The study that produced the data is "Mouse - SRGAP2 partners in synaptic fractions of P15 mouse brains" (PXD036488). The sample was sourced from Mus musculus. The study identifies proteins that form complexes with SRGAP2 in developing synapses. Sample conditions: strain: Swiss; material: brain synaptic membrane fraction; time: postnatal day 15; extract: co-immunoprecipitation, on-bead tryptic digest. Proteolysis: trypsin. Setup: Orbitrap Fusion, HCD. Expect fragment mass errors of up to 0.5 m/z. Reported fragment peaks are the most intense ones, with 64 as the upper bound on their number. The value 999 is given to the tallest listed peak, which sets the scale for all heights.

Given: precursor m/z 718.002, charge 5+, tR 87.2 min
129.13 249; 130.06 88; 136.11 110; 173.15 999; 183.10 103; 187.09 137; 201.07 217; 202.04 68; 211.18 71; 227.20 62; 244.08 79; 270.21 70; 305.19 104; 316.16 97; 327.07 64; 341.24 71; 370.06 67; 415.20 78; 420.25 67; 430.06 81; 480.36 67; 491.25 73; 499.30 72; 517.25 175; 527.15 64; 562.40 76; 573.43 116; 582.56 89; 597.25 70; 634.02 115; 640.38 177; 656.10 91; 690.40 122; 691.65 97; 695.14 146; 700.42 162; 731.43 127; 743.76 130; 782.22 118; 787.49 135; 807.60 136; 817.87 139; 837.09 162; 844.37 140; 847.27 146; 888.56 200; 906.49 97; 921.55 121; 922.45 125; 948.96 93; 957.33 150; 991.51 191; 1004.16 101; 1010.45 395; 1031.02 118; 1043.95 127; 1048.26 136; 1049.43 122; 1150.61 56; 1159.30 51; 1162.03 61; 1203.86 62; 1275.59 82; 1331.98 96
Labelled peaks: y3 305.19 | y4 420.25 | y5 517.25 | y7 731.43 | y8 844.37 | y9 2+ 491.25 | y22 2+ 1275.59 | y23 2+ 1331.98 | y24 3+ 921.55 | y26 3+ 991.51 | y27 3+ 1010.45 | y28 3+ 1048.26 | b2 201.07 | b12 1150.61 | y1-H2O 129.13 | y5-H2O 499.30 | b2-H2O 183.10 | b3-H2O 270.21 | b4-H2O 327.07 | b10-H2O 906.49 | a2 173.15 | Y immonium 136.11
Likeliest peptide: TVSGVNGPLVILDHVKFPRYAEIVHLTLPDGTK
Probability: 0.99
Explained intensity: 46%; Bonds covered: 14 of 32; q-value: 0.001; Protein match: V-type proton ATPase subunit B, brain isoform (Atp6v1b2, P62814); Location: 49-81; Precursor neutral mass: 3584.974 Da